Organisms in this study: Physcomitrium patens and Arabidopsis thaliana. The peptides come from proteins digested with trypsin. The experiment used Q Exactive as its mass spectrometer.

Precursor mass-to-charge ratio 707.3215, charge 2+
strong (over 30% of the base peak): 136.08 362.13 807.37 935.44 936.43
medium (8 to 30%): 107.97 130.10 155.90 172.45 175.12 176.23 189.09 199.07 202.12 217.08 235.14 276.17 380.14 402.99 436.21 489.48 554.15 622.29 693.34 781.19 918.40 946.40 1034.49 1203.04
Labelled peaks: 175.12 = y1 +R | 276.17 = y2 +T | 622.29 = y5 +C(+57.02)SV | 693.34 = y6 +A | 807.37 = y7 +N | 935.44 = y8 +Q | 1034.49 = y9 +V | 217.08 = b2 +ES | 380.14 = b3 +Y | 918.40 = y8-NH3 | 199.07 = b2-H2O | 362.13 = b3-H2O | 189.09 = a2 | 136.08 = imm Y
Proposed sequence: ESYVQNAC(+57.02)SVTR (near certain)
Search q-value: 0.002